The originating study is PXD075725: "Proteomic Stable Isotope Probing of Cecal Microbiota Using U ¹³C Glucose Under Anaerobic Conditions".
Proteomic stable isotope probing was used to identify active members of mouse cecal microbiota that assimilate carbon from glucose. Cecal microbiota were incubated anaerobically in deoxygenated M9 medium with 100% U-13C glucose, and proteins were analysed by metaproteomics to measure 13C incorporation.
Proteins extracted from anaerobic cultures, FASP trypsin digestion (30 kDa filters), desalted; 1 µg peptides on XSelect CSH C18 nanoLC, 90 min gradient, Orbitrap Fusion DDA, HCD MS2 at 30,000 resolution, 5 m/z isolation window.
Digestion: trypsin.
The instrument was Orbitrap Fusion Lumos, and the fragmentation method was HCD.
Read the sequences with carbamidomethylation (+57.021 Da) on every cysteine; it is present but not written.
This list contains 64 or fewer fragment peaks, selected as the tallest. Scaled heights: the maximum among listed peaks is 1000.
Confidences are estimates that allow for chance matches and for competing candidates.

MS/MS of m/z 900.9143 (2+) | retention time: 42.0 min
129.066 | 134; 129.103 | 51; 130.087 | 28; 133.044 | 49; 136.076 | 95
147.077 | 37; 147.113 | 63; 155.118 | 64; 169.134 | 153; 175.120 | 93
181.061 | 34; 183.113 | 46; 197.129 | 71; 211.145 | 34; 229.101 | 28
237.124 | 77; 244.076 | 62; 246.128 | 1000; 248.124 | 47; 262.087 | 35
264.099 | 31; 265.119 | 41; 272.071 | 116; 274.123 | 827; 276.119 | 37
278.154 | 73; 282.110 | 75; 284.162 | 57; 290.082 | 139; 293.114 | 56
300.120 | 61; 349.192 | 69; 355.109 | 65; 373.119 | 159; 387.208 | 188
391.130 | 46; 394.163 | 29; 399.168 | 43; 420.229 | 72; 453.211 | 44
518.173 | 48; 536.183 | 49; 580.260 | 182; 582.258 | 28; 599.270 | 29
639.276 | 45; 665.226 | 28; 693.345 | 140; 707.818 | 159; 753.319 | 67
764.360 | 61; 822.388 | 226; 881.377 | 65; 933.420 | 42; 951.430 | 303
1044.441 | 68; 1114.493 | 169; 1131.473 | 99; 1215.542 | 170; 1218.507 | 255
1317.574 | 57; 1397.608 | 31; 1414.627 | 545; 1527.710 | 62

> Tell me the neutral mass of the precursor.
That works out to 1799.814 Da: (m/z − 1.00728) × 2.

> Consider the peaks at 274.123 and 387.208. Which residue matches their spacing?
Delta = 113.085; match: leucine or isoleucine (L/I) (residue mass 113.084).

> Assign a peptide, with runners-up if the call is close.
* CILPVSSYQNGEYDR: almost certain

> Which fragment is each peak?
a1	133.04
imm. Y	136.08
internal PV-CO	169.13
y1	175.12
internal PV	197.13
internal LP	211.15
a2	246.13
internal EY-CO	265.12
b2	274.12
internal PVS	284.16
internal EY	293.11
b3	387.21
y3	453.21
y4	582.26
y5	639.28
y12^2+	707.82
y6	753.32
y13^2+	764.36
y7	881.38
y8	1044.44
y9	1131.47
y10	1218.51
y11	1317.57
y12-NH3	1397.61
y12	1414.63
y13	1527.71

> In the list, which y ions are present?
y1, y3, y4, y5, y6, y7, y8, y9, y10, y11, y12 and y13.